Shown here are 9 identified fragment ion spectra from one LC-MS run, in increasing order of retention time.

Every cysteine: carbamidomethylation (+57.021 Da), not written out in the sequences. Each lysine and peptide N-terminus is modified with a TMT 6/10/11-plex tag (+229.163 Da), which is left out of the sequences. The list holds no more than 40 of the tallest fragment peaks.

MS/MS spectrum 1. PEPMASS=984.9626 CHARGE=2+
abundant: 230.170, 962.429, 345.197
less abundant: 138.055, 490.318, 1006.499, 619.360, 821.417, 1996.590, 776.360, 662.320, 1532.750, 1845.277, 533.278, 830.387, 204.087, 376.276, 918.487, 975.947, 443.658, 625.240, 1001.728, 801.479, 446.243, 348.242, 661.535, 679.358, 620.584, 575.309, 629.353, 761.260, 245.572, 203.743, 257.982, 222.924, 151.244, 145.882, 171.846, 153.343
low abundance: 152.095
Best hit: DTSENADGQSDENK selected as M+1 (confidence 99%)
Organism: Homo sapiens | Neutral mass: 1967.911 Da (M+1 peak) | Residues whose order the peaks leave open: A6-D7, G8-Q9, S10-D11
Assigned peaks: 230.170 (whole tag), 345.197 (b1), 376.276 (y1), 446.243 (b2), 490.318 (y2), 533.278 (b3), 619.360 (y3), 662.320 (b4), 776.360 (b5), 821.417 (y5), 962.429 (b7), 975.947 (prec-NH3^2), 1006.499 (y7)

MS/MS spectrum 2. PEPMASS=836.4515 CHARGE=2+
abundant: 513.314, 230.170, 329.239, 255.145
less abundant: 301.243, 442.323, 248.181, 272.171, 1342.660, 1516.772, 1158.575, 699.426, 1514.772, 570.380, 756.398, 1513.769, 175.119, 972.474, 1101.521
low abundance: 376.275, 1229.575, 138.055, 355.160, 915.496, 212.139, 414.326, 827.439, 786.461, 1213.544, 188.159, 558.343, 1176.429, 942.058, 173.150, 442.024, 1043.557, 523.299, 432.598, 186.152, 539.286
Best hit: VIQESEAGDAGLPR selected as M+1 (confidence 99%)
Organism: Homo sapiens | Neutral mass: 1670.888 Da (M+1 peak) | Residues whose order the peaks leave open: A7-G8, A10-L12
Assigned peaks: 175.119 (y1), 230.170 (whole tag), 255.145 (y2-NH3), 272.171 (y2), 301.243 (a1), 329.239 (b1), 414.326 (a2), 442.323 (b2), 513.314 (y5), 570.380 (b3), 699.426 (b4), 756.398 (y8), 786.461 (b5), 827.439 (prec-NH3^2), 915.496 (b6), 972.474 (y10), 1043.557 (b8), 1101.521 (y11), 1158.575 (b9), 1229.575 (y12), 1342.660 (y13)

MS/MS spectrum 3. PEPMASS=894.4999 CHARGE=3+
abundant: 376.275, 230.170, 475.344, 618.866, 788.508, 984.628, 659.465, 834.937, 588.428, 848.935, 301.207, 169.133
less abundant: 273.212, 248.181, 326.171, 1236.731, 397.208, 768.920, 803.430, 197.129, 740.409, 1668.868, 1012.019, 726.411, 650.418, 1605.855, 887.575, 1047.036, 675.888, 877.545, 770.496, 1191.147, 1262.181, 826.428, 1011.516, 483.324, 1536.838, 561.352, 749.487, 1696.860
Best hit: APLRVQVQDNEGCPVEALVK selected as M+1 (confidence 99%)
Organism: Homo sapiens | Neutral mass: 2680.478 Da (M+1 peak) | Residues whose order the peaks leave open: P2-Q8
Assigned peaks: 169.133 (int PV-CO), 197.129 (int PV), 230.170 (whole tag), 273.212 (a1), 301.207 (b1), 326.171 (int PVE), 376.275 (y1), 397.208 (int PVEA), 475.344 (y2), 561.352 (b8^2), 588.428 (y3), 618.866 (b9^2), 650.418 (b4-NH3), 659.465 (y4), 675.888 (b10^2), 740.409 (b11^2), 749.487 (b5-NH3), 768.920 (b12^2), 770.496 (y5-H2O), 788.508 (y5), 848.935 (b13^2), 877.545 (b6-NH3), 887.575 (y6), 984.628 (y7), 1011.516 (b16^2), 1012.019 (b16^2 iso1), 1047.036 (b17^2), 1236.731 (b9), 1536.838 (b12), 1668.868 (a13), 1696.860 (b13)

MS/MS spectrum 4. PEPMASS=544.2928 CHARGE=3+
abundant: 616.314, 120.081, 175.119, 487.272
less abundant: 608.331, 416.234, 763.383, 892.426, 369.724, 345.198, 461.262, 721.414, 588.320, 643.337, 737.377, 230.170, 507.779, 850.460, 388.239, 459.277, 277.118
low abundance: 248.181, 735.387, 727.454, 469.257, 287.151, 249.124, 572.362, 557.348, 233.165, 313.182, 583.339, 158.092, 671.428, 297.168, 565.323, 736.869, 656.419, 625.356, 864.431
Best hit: DAAEFELFFRR selected as M+1 (confidence 99%)
Organism: Homo sapiens | Neutral mass: 1629.857 Da (M+1 peak) | Residues whose order the peaks leave open: F8-R10
Assigned peaks: 120.081 (immonium F), 158.092 (y1-NH3), 175.119 (y1), 230.170 (whole tag), 249.124 (int EF-CO), 277.118 (int EF), 313.182 (y4^2), 345.198 (b1), 369.724 (y5^2), 388.239 (a2), 416.234 (b2), 459.277 (a3), 461.262 (y3-NH3), 469.257 (b3-H2O), 487.272 (b3), 507.779 (y7^2), 588.320 (a4), 608.331 (y4-NH3), 616.314 (b4), 625.356 (y4), 643.337 (y10^2), 721.414 (y5-NH3), 735.387 (a5), 763.383 (b5), 850.460 (y6-NH3), 864.431 (a6), 892.426 (b6)

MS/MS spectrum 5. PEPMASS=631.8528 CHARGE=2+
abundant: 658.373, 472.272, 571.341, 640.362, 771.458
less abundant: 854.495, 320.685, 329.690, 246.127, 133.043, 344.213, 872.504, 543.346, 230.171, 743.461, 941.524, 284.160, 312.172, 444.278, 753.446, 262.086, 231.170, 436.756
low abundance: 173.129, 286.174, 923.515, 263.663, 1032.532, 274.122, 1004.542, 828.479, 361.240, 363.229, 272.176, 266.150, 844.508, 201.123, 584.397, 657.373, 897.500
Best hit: NQVSLTCLV (confidence 99%)
Neutral mass: 1261.691 Da | Residues whose order the peaks leave open: L8-V9
Assigned peaks: 133.043 (immonium C(cam)), 173.129 (int SL-CO), 201.123 (int SL), 230.171 (whole tag), 231.170 (y2), 246.127 (int CL-CO), 262.086 (int TC), 274.122 (int CL), 344.213 (b1), 444.278 (a2), 472.272 (b2), 543.346 (a3), 571.341 (b3), 640.362 (b4-H2O), 658.373 (b4), 743.461 (a5), 753.446 (b5-H2O), 771.458 (b5), 844.508 (a6), 854.495 (b6-H2O), 872.504 (b6), 1004.542 (a7), 1032.532 (b7)

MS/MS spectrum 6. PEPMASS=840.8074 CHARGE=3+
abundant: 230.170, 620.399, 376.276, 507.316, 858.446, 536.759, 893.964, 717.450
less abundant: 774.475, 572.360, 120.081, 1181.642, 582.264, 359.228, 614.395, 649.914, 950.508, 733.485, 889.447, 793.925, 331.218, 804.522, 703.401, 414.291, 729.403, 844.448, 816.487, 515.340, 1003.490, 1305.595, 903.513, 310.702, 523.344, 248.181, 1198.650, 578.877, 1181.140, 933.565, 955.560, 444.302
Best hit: TLQMLRENLEEEAIIMK selected as M+1 (confidence 99%)
Organism: Homo sapiens | Neutral mass: 2519.400 Da (M+1 peak) | Residues whose order the peaks leave open: R6-E10
Assigned peaks: 230.170 (whole tag), 310.702 (y3^2), 331.218 (b1), 376.276 (y1), 444.302 (b2), 507.316 (y2), 572.360 (b3), 620.399 (y3), 703.401 (b4), 729.403 (b10^2), 733.485 (y4), 793.925 (b11^2), 804.522 (y5), 816.487 (b5), 858.446 (b12^2), 893.964 (b13^2), 933.565 (y6), 950.508 (b14^2), 955.560 (b6-NH3), 1198.650 (b8-NH3)

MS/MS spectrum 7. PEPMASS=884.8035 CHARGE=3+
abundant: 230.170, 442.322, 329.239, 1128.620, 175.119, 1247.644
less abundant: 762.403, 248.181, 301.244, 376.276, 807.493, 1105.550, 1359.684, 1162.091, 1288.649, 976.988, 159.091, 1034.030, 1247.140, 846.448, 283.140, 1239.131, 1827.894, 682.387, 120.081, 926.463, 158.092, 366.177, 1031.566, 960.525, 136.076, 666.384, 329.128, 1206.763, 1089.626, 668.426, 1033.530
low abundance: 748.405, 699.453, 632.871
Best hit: VLPERPGQWACPACTLLNALR selected as M+1 (confidence 90%)
Organism: Homo sapiens | Neutral mass: 2651.389 Da (M+1 peak) | Residues whose order the peaks leave open: P3-R5, P6-W9, L17-L20
Assigned peaks: 158.092 (y1-NH3), 159.091 (immonium W), 175.119 (y1), 230.170 (whole tag), 283.140 (int PGQ), 301.244 (a1), 329.128 (int ACP), 329.239 (b1), 442.322 (b2), 682.387 (b10^2), 699.453 (y6), 762.403 (b11^2), 807.493 (b5-NH3), 846.448 (b13^2), 926.463 (b14^2), 960.525 (y8), 976.988 (b15^2), 1031.566 (y9), 1033.530 (b16^2), 1034.030 (b16^2 iso1), 1089.626 (b8-NH3), 1105.550 (y19^2), 1128.620 (y10), 1162.091 (y20^2), 1288.649 (y11), 1359.684 (y12), 1827.894 (y16)

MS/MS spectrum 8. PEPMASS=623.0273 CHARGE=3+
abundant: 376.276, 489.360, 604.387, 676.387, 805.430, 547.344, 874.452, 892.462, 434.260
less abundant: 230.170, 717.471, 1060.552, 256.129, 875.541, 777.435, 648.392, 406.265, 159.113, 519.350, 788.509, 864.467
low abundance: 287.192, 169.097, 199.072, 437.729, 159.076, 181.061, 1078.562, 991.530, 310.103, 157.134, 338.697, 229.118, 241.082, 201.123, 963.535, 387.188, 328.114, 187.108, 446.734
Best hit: GFLEESVSALDIK selected as M+1 (confidence 99%)
Organism: Homo sapiens | Neutral mass: 1866.060 Da (M+1 peak) | Residues whose order the peaks leave open: none
Assigned peaks: 159.076 (int SA), 159.113 (int SV-CO), 169.097 (int SV-H2O), 187.108 (int SV), 201.123 (int LD-CO), 229.118 (int LD), 230.170 (whole tag), 287.192 (b1), 376.276 (y1), 387.188 (int SALD), 406.265 (a2), 434.260 (b2), 489.360 (y2), 519.350 (a3), 547.344 (b3), 604.387 (y3), 648.392 (a4), 676.387 (b4), 717.471 (y4), 777.435 (a5), 788.509 (y5), 805.430 (b5), 864.467 (a6), 874.452 (b6-H2O), 875.541 (y6), 892.462 (b6), 963.535 (a7), 991.530 (b7), 1060.552 (b8-H2O), 1078.562 (b8)

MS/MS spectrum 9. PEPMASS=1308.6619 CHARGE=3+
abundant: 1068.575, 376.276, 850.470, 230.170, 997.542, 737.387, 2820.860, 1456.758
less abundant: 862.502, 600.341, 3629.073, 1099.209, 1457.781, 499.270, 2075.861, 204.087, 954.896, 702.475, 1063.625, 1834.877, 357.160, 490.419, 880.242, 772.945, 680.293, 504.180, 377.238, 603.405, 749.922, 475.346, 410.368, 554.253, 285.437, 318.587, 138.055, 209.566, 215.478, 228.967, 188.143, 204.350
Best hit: FLCSLFAPVCLDDLDETIQPCHSLCVQVK selected as M+1 (confidence 90%)
Organism: Homo sapiens | Neutral mass: 3922.964 Da (M+1 peak) | Residues whose order the peaks leave open: L2-S4, P8-Q19, P20-C21, H22-L24
Assigned peaks: 230.170 (whole tag), 357.160 (int PVC), 376.276 (y1), 377.238 (b1), 475.346 (y2), 504.180 (int CLDD), 600.341 (y8^2), 603.405 (y3), 702.475 (y4), 737.387 (b4), 850.470 (b5), 862.502 (y5), 997.542 (b6), 1068.575 (b7), 1456.758 (y10)

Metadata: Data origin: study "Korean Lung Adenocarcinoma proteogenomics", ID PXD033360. Source species: Homo sapiens. Sample conditions: material: lung tissue; clinical group: never-smoker lung adenocarcinoma without EGFR or ALK alteration; extract: tryptic peptides, high-pH reversed-phase fraction, global proteome; fraction: 20. Proteins were proteolysed with trypsin. Precursors were fragmented using HCD; instrument: Q Exactive.